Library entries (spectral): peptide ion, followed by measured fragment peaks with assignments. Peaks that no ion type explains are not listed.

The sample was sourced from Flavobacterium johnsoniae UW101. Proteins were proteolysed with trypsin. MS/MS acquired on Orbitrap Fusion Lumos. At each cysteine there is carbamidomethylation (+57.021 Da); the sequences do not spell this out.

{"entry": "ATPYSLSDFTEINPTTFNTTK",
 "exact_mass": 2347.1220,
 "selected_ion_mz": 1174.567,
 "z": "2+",
 "mzs": [1915.923,1828.892,1715.811,1697.800,1628.778,1513.751,1366.681,1349.660,1348.673,1265.634,1136.593,1023.510,1006.487,1005.498,964.440,909.467,892.446,891.455,812.414,711.367,663.299,615.313,610.319,561.266,548.272,502.230,463.251,461.238,433.207,349.208,348.155,330.145,261.123,252.134,251.102,248.160,233.128,201.123],
 "intensities": [5.1,5.6,19.2,4.1,11.7,15.4,26.0,4.2,4.7,17.5,23.0,54.5,8.7,5.3,3.6,100.0,11.3,9.6,5.0,21.4,18.2,6.0,23.2,6.9,5.1,6.6,16.8,8.0,3.7,6.3,42.5,31.7,31.8,8.6,3.9,7.4,42.5,4.5],
 "label": ["y17","y16","y15","y15-H2O","y14","y13","y12","y12-NH3","y12-H2O","y11","y10","y9","y9-NH3","y9-H2O","b9-H2O","y8","y8-NH3","y8-H2O","y7","y6","int PYSLSD","b6-H2O","y5","int PTTFN","int PYSLS","b5-H2O","y4","int PYSL","b4","y3","int PYS","int PYS-H2O","int PY","b3-H2O","int YS","y2","int PY-CO","int SL"]}
Posterior probability: 99%

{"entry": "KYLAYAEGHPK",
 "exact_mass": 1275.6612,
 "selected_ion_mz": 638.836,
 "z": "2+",
 "mzs": [1149.575,1148.569,985.508,872.422,801.382,244.164,147.112,136.075,129.102],
 "intensities": [30.5,22.7,59.0,38.3,24.6,51.7,32.1,20.8,100.0],
 "label": ["y10 iso1","y10","y9","y8","y7","y2","y1","imm(Y)","y1-H2O"]}
Posterior probability: 99%